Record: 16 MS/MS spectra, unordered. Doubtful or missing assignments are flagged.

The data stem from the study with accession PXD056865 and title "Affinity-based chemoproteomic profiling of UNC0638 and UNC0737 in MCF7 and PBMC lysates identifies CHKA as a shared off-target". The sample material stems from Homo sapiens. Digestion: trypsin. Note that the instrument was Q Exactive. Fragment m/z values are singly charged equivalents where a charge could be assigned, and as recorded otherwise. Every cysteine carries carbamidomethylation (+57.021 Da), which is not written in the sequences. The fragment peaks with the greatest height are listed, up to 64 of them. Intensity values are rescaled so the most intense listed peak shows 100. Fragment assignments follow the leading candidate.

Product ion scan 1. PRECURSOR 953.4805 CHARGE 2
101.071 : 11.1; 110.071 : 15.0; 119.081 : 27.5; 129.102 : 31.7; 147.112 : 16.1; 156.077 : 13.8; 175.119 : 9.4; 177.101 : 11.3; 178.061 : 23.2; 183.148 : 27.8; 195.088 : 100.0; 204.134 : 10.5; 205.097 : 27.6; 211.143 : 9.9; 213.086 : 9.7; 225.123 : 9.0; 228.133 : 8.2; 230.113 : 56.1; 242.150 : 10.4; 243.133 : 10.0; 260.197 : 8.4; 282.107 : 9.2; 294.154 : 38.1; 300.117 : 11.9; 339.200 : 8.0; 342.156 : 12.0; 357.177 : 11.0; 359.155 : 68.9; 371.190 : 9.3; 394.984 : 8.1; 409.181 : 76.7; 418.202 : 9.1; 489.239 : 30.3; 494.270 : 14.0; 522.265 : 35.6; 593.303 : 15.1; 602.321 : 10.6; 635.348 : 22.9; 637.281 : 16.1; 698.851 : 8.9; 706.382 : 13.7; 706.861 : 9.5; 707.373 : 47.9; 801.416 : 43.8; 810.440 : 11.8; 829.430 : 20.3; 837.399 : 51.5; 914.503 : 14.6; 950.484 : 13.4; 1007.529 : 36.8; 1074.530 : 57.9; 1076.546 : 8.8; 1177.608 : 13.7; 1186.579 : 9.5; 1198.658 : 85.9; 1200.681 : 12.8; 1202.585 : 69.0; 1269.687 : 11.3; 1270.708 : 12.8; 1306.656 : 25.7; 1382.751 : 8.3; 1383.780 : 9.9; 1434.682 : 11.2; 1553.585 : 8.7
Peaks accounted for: 101.071 [immonium Q], 129.102 [y1-18], 147.112 [y1], 213.086 [b2-17], 230.113 [b2], 359.155 [b3], 637.281 [y5], 837.399 [y7], 950.484 [y8], 1177.608 [y10], 1306.656 [y11]
Potential peptides: {"TQEIQENLLSLEETMK": "high"}
PTMs: none
Intensity explained: 21%
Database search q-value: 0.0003
Organism: Homo sapiens

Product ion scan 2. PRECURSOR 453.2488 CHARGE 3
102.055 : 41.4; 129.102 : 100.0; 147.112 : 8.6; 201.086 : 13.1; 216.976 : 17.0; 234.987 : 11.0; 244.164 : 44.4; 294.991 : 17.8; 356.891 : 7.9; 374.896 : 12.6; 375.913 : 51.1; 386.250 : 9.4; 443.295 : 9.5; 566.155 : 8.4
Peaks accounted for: 102.055 [immonium E], 129.102 [b2^2], 147.112 [y1], 201.086 [internal AE], 244.164 [y2], 443.295 [y4]
Potential peptides: {"KKAEEEAEAKPK": "fairly high"}
PTMs: none
Intensity explained: 62%
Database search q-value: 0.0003
Organism: Homo sapiens

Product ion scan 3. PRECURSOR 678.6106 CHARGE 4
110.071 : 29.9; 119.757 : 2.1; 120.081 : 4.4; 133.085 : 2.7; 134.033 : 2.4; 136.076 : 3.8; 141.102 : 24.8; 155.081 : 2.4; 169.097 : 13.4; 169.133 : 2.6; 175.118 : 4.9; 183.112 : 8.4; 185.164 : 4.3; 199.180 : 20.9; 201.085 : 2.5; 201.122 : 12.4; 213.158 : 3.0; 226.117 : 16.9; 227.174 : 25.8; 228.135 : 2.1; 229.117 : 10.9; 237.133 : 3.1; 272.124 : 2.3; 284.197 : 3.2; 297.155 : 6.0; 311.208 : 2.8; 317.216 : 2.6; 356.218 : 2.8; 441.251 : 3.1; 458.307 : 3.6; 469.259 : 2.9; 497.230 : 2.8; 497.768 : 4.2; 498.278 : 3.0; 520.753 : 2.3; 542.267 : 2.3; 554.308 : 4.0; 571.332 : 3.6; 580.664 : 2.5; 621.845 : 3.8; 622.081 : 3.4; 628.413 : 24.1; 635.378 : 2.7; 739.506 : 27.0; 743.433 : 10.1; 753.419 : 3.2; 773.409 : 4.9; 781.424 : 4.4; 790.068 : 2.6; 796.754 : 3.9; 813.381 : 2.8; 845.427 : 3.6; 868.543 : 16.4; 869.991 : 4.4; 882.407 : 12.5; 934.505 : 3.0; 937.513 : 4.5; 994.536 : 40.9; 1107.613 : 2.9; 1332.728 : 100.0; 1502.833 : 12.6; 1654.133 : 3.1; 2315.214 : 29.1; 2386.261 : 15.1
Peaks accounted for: 110.071 [immonium H], 120.081 [immonium F], 141.102 [internal PA-28], 155.081 [internal PG], 169.097 [internal PA], 175.118 [y1], 199.180 [internal LL-28], 201.085 [internal AE], 201.122 [a2], 226.117 [internal PAG], 227.174 [internal LL], 229.117 [b2], 237.133 [internal HV], 272.124 [internal AAE], 284.197 [internal LGL], 297.155 [internal PAGA], 458.307 [y4], 469.259 [y9^2], 497.230 [internal PAGAAE], 497.768 [y10^2], 554.308 [y11^2], 628.413 [y6], 743.433 [y7], 753.419 [y23^3], 869.991 [y18^2], 934.505 [y19-18^2], 937.513 [y9], 994.536 [y10], 1107.613 [y11], 1332.728 [y14], 1502.833 [y16], 2315.214 [y24], 2386.261 [y25]
Potential peptides: {"LDPAGAAETFHVGLPGALGGHDGLGLLR": "high"}
PTMs: none
Intensity explained: 75%
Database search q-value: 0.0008
Organism: Homo sapiens

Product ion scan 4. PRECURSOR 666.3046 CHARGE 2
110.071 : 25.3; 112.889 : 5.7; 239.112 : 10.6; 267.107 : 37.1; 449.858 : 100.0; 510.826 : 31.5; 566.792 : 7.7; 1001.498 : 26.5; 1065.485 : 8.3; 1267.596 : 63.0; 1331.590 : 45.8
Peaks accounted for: 110.071 [immonium H], 239.112 [a2], 267.107 [b2], 1001.498 [y8-64], 1065.485 [y8]
Potential peptides: {"HEKETEQM[+15.9949]QR": "low"}

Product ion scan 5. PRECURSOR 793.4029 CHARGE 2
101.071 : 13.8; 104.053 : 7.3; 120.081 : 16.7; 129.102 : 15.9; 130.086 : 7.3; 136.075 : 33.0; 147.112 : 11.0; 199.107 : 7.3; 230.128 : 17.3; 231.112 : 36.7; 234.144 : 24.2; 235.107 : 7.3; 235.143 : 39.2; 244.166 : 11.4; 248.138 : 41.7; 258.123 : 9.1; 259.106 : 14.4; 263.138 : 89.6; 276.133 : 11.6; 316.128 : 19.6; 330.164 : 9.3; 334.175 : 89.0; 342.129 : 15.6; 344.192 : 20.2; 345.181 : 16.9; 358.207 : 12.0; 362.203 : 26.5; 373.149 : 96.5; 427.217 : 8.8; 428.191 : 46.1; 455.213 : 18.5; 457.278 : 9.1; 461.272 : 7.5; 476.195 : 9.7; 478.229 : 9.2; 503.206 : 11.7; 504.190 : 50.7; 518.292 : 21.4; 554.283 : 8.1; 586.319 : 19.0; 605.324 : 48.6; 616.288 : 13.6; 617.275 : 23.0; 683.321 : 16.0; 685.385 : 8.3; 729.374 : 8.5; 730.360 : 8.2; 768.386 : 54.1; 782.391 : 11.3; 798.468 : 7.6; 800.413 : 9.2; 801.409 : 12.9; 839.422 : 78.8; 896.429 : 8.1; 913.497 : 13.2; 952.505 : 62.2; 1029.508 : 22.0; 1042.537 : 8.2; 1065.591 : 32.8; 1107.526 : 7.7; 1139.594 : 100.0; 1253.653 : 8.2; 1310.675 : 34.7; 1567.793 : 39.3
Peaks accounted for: 101.071 [a1], 104.053 [immonium M], 120.081 [immonium F], 129.102 [y1-18], 130.086 [y1-17], 136.075 [immonium Y], 147.112 [y1], 234.144 [y2], 235.107 [internal AY], 248.138 [a2], 258.123 [b2-18], 259.106 [b2-17], 276.133 [b2], 316.128 [b3-17], 344.192 [y3-18], 362.203 [y3], 373.149 [b4-17], 461.272 [y4], 503.206 [b5-18], 504.190 [b5-17], 518.292 [y5], 605.324 [y6], 616.288 [b6-18], 617.275 [b6-17], 729.374 [y14^2], 730.360 [b7-17], 768.386 [y7], 800.413 [b8-18], 839.422 [y8], 952.505 [y9], 1065.591 [y10], 1107.526 [b11-18], 1253.653 [y12], 1310.675 [y13]
Potential peptides: {"QFGGMLLAYSGVQSK": "high"}
PTMs: none
Intensity explained: 54%
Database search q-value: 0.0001
Organism: Homo sapiens

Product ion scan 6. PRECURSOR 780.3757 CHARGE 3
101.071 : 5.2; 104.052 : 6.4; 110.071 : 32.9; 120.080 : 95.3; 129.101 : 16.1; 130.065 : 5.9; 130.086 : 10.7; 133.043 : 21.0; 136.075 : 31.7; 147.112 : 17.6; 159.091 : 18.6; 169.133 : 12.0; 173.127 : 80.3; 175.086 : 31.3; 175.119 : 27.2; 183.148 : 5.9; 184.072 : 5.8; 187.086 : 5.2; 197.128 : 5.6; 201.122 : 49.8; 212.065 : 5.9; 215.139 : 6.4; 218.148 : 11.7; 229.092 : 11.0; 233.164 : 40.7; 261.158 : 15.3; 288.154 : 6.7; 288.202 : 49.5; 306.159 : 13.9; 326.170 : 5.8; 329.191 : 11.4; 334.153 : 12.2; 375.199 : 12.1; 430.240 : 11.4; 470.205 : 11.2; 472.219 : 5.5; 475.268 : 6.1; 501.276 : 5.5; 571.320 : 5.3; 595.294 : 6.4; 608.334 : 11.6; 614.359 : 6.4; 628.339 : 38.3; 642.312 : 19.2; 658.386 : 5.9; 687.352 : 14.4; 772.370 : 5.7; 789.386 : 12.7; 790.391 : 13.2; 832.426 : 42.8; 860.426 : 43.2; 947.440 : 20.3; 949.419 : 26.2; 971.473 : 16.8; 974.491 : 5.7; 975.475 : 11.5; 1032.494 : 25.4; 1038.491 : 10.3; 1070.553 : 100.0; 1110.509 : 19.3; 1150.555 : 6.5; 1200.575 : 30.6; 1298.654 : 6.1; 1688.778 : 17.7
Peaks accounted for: 104.052 [immonium M], 110.071 [immonium H], 120.080 [immonium F], 136.075 [immonium Y], 169.133 [internal PV-28], 173.127 [a2], 175.119 [y1], 197.128 [internal PV], 201.122 [b2], 288.154 [b3], 288.202 [y2], 306.159 [y6-17^2], 571.320 [y5], 595.294 [internal PVFNH], 628.339 [y6], 832.426 [y8], 947.440 [y9], 1110.509 [y10]
Potential peptides: {"SLSPVFNHTM[+15.9949]VYDGFGPADLR": "fairly high"}
PTMs: oxidation on M10
Intensity explained: 44%
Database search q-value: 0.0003
Organism: Homo sapiens

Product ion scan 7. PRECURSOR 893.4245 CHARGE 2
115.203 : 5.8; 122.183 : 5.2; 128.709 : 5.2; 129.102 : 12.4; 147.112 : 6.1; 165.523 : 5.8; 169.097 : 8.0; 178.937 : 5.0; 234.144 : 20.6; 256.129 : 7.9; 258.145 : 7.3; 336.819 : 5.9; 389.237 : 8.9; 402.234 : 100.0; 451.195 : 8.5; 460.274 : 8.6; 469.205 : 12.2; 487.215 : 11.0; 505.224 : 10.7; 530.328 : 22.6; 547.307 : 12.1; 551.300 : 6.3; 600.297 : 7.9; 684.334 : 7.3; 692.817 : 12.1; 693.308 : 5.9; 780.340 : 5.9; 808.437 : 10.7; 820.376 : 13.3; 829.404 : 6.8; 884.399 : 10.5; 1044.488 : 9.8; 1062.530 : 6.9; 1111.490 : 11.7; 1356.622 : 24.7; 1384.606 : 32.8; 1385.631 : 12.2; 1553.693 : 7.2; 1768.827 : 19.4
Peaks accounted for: 129.102 [y1-18], 147.112 [y1], 234.144 [y2], 256.129 [internal PAS], 402.234 [y4], 692.817 [b12^2], 820.376 [b15^2], 1111.490 [b10], 1356.622 [a12], 1384.606 [b12]
Potential peptides: {"KPRPSEGDEDCLPASK": "fairly high"}
PTMs: only the fixed ones
Intensity explained: 48%
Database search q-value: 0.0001
Organism: Homo sapiens

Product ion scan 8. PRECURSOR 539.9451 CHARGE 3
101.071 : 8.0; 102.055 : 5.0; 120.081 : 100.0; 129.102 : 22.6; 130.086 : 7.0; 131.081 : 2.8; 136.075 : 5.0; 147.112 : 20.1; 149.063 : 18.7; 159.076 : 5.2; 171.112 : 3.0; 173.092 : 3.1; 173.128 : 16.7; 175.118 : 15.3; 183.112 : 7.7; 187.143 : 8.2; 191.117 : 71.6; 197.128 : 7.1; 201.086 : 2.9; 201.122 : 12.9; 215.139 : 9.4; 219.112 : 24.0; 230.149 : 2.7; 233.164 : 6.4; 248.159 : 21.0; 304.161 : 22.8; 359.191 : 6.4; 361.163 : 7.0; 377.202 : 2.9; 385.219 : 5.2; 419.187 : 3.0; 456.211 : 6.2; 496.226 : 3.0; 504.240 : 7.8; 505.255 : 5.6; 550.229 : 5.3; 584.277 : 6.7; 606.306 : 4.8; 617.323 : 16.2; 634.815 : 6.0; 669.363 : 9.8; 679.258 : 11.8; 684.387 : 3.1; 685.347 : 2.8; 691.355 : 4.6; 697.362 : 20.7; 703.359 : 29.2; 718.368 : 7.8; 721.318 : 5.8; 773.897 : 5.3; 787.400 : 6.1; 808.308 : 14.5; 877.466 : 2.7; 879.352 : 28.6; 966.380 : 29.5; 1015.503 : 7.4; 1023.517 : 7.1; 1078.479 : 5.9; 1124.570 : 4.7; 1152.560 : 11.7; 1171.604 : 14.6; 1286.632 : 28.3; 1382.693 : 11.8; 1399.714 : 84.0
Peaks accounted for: 101.071 [immonium Q], 102.055 [immonium E], 120.081 [immonium F], 129.102 [y1-18], 130.086 [y1-17], 147.112 [y1], 191.117 [a2], 219.112 [b2], 230.149 [y2-18], 248.159 [y2], 359.191 [y3-18], 377.202 [y3], 385.219 [internal LDR], 505.255 [y4], 606.306 [y5], 634.815 [y11-18^2], 685.347 [y6-18], 691.355 [y12-18^2], 703.359 [y6], 773.897 [y13^2], 787.400 [b7], 1015.503 [y9], 1171.604 [y10], 1286.632 [y11], 1382.693 [y12-17], 1399.714 [y12]
Potential peptides: {"AFLDRPSQPTQETK": "high"}
PTMs: none
Intensity explained: 58%
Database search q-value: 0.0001
Organism: Homo sapiens

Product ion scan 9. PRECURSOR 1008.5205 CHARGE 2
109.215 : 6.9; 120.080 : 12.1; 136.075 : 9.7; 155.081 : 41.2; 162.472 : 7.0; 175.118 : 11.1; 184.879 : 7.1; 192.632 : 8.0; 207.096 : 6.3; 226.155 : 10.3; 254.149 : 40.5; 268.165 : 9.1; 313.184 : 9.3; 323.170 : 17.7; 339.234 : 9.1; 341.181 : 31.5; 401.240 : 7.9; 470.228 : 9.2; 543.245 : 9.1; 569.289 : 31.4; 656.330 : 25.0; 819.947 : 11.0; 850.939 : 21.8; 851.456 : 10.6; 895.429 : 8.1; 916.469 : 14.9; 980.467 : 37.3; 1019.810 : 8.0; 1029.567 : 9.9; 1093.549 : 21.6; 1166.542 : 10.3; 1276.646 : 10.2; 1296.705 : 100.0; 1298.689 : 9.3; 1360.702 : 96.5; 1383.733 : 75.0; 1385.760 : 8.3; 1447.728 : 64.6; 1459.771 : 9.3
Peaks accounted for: 175.118 [y1], 254.149 [internal PGV], 268.165 [internal PAV], 341.181 [internal PGVS], 470.228 [b5], 569.289 [b6], 656.330 [b7], 850.939 [y16^2], 916.469 [y8-64], 980.467 [y8], 1093.549 [y9], 1296.705 [y12-64], 1360.702 [y12], 1383.733 [y13-64], 1447.728 [y13]
Potential peptides: {"LSDPGVSPAVLSLEM[+15.9949]LTDR": "fairly high"}
PTMs: oxidation on M15
Intensity explained: 70%
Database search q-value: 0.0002
Organism: Homo sapiens

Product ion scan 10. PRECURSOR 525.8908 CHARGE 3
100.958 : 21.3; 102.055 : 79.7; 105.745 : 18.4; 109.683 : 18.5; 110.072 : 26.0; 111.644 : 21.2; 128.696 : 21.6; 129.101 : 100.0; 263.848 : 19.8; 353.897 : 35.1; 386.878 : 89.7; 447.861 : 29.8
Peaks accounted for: 102.055 [y1-64], 110.072 [immonium H]
Potential peptides: {"TYRRHCQTFCM[+15.9949]": "low"}

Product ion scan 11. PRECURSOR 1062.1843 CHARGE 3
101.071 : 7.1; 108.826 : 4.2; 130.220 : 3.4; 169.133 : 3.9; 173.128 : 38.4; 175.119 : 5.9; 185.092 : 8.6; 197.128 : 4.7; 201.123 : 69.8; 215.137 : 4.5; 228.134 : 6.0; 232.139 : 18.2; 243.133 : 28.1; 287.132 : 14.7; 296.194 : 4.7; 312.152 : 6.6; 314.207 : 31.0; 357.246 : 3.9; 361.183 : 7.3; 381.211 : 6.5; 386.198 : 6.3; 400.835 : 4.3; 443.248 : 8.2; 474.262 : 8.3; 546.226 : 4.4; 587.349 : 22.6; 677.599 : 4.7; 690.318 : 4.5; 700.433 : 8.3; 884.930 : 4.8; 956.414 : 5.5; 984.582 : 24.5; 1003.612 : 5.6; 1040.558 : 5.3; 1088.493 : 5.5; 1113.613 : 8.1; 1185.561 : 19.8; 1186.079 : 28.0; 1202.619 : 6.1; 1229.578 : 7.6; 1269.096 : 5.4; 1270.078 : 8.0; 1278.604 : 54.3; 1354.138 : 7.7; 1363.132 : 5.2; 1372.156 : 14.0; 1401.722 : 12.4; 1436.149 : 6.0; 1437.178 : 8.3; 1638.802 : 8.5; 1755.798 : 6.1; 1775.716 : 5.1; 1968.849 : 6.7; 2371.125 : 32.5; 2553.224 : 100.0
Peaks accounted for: 101.071 [immonium Q], 169.133 [internal PV-28], 173.128 [a2], 175.119 [y1], 185.092 [internal PS], 197.128 [internal PV], 201.123 [b2], 215.137 [internal LE-28], 228.134 [internal NI], 232.139 [y2], 243.133 [internal LE], 296.194 [b3-18], 314.207 [b3], 361.183 [y3], 381.211 [internal PSPV], 443.248 [b4], 474.262 [y4], 587.349 [y5], 700.433 [y6], 984.582 [y9], 1113.613 [y10], 1185.561 [y20^2], 1269.096 [y22-17^2], 1363.132 [y24-17^2], 1401.722 [y12], 1436.149 [y25^2]
Potential peptides: {"SLLESTPSPVVFCHNDCQEGNILLLEGR": "fairly high"}
PTMs: only the fixed ones
Intensity explained: 50%
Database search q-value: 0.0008
Organism: Homo sapiens

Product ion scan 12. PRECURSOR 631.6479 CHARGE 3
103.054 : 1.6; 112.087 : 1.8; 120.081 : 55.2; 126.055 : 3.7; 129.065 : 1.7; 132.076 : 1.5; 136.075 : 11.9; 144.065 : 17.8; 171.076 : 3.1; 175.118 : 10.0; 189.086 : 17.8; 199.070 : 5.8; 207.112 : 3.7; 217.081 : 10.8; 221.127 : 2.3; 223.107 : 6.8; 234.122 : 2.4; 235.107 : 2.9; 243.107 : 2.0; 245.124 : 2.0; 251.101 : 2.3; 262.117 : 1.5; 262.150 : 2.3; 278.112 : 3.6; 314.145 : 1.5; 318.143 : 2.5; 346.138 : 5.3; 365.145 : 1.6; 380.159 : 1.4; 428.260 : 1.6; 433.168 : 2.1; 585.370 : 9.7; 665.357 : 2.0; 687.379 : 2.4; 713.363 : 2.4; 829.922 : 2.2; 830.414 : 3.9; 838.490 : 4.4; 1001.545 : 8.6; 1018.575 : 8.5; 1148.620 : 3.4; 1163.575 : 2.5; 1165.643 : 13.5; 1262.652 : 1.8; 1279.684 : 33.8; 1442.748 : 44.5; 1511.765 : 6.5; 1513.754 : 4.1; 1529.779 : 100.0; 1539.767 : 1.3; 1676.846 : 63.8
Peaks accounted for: 112.087 [immonium R-17], 120.081 [immonium F], 136.075 [immonium Y], 175.118 [y1], 189.086 [a2], 199.070 [b2-18], 207.112 [internal FS-28], 217.081 [b2], 223.107 [internal SY-28], 234.122 [internal NF-28], 235.107 [internal FS], 245.124 [y2-17], 251.101 [internal SY], 262.117 [internal NF], 262.150 [y2], 278.112 [internal YN], 346.138 [b3-18], 365.145 [internal SYN], 428.260 [y7^2], 433.168 [b4-18], 585.370 [y5], 713.363 [y11-17^2], 829.922 [y13-18^2], 830.414 [y13-17^2], 838.490 [y7-17], 1001.545 [y8-17], 1018.575 [y8], 1148.620 [y9-17], 1165.643 [y9], 1262.652 [y10-17], 1279.684 [y10], 1442.748 [y11], 1511.765 [y12-18], 1529.779 [y12], 1676.846 [y13]
Potential peptides: {"DTFSYNFYNRPILSR": "high"}
PTMs: none
Intensity explained: 90%
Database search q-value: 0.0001

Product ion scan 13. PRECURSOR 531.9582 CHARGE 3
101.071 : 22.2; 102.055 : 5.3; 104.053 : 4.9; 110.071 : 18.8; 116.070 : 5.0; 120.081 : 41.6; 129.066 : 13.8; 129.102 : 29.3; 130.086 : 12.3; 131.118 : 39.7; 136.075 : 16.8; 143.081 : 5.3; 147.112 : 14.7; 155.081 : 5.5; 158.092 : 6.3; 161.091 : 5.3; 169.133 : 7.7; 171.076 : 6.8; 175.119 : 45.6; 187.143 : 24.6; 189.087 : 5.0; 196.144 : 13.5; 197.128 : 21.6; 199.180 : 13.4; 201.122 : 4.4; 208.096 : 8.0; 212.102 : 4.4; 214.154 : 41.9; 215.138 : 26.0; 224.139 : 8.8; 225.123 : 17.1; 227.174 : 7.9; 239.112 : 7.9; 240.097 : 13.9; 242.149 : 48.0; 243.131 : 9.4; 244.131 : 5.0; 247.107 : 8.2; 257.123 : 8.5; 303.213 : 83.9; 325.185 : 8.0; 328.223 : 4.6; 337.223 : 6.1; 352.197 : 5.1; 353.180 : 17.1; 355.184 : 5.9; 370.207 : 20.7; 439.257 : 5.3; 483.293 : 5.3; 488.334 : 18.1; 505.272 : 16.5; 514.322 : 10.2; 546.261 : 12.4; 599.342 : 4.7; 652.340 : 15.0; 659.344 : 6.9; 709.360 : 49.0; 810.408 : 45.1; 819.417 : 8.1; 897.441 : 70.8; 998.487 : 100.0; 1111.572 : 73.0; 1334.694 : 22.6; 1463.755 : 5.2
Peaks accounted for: 101.071 [immonium Q], 120.081 [immonium F], 158.092 [y1-17], 161.091 [internal TS-28], 171.076 [internal TS-18], 175.119 [y1], 187.143 [internal LT-28], 189.087 [internal TS], 197.128 [internal LT-18], 199.180 [internal IL-28], 214.154 [a2], 215.138 [internal LT], 224.139 [b2-18], 225.123 [b2-17], 227.174 [internal IL], 242.149 [b2], 244.131 [y4-18^2], 257.123 [internal QQ], 303.213 [y2], 328.223 [internal ILT], 352.197 [b3-18], 353.180 [b3-17], 355.184 [y6^2], 370.207 [b3], 483.293 [b4], 505.272 [y4], 652.340 [y5], 709.360 [y6], 810.408 [y7], 897.441 [y8], 998.487 [y9], 1111.572 [y10], 1334.694 [y12-18], 1463.755 [y13-17]
Potential peptides: {"IQQILTSTGFSDKR": "high"}
PTMs: none
Intensity explained: 73%
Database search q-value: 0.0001
Organism: Homo sapiens

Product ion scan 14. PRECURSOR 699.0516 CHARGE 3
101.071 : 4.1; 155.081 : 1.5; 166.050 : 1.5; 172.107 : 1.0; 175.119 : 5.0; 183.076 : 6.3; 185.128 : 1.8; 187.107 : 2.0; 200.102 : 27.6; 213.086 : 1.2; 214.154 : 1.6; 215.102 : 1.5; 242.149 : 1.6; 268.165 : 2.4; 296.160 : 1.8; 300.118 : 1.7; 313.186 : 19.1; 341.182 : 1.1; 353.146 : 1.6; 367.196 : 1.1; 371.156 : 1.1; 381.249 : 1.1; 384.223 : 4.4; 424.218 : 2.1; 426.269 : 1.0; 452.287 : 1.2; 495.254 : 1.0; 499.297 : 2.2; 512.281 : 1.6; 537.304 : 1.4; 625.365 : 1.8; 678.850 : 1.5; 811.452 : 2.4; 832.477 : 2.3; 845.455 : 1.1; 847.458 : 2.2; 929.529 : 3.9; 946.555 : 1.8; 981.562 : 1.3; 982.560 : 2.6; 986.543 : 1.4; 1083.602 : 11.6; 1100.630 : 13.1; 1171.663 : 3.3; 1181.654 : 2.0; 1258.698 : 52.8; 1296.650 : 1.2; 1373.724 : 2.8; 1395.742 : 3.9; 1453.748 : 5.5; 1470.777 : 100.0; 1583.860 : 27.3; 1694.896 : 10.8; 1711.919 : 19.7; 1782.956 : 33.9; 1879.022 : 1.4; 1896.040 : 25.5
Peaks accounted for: 101.071 [immonium Q], 155.081 [internal PG], 172.107 [a2], 175.119 [y1], 183.076 [b2-17], 185.128 [internal LA], 200.102 [b2], 213.086 [internal PD], 214.154 [internal QL-28], 242.149 [internal QL], 296.160 [b3-17], 300.118 [internal PDS], 313.186 [b3], 367.196 [b4-17], 371.156 [internal PDSA], 384.223 [b4], 426.269 [internal LAQL], 495.254 [b5-17], 499.297 [y4], 512.281 [b5], 625.365 [b6], 678.850 [y13-17^2], 832.477 [y7-17], 847.458 [b17^2], 929.529 [y8-17], 946.555 [y8], 986.543 [y9-17], 1083.602 [y10-17], 1100.630 [y10], 1171.663 [y11], 1258.698 [y12], 1373.724 [y13], 1453.748 [y14-17], 1470.777 [y14], 1583.860 [y15], 1694.896 [y16-17], 1711.919 [y16], 1782.956 [y17], 1879.022 [y18-17], 1896.040 [y18]
Potential peptides: {"AQLAQLPDSAPGPPPRPQVR": "high"}
PTMs: none
Intensity explained: 93%
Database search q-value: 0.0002
Organism: Homo sapiens

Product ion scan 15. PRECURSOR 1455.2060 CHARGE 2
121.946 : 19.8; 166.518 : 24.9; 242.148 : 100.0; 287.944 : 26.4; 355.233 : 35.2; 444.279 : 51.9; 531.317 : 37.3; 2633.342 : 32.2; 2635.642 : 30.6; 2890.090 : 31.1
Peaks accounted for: 242.148 [b2], 355.233 [b3], 444.279 [y4], 531.317 [y5]
Potential peptides: {"LQLVSCGLTSDCCQDLASVLSASPSLK": "low"}

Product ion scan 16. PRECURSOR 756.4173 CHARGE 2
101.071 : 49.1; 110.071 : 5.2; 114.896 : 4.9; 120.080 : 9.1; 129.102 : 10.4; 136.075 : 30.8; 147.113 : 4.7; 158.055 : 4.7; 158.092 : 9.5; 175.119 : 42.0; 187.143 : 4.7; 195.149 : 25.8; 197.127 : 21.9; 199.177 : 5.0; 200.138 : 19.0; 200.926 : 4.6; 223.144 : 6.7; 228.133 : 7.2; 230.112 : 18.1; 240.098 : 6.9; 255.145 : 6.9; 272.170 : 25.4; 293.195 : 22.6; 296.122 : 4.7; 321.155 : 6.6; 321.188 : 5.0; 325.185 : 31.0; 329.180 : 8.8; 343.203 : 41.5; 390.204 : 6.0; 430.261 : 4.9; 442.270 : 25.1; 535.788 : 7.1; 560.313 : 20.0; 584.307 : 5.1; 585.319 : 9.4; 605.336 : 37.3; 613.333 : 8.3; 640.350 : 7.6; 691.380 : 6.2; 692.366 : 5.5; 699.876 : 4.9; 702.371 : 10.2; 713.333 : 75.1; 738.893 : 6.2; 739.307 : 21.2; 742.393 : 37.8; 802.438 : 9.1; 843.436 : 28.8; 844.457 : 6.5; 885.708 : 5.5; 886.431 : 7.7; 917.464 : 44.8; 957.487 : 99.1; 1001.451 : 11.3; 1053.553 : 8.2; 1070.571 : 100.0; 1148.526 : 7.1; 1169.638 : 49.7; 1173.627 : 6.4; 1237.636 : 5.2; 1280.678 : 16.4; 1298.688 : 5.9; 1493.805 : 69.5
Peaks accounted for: 101.071 [immonium Q], 110.071 [immonium H], 136.075 [immonium Y], 158.092 [y1-17], 175.119 [y1], 187.143 [a2], 197.127 [b2-18], 200.138 [internal QV-28], 228.133 [internal QV], 230.112 [internal TQ], 255.145 [y2-17], 272.170 [y2], 325.185 [b3-18], 329.180 [internal TQV], 343.203 [b3], 442.270 [b4], 535.788 [b9^2], 585.319 [b10^2], 605.336 [y5], 640.350 [y11-18^2], 699.876 [y12^2], 742.393 [y6], 843.436 [y7], 957.487 [y8], 1053.553 [b9-17], 1070.571 [b9], 1169.638 [b10], 1280.678 [y11-17]
Potential peptides: {"LTQVLNTHYVAPR": "high"}
PTMs: none
Intensity explained: 62%
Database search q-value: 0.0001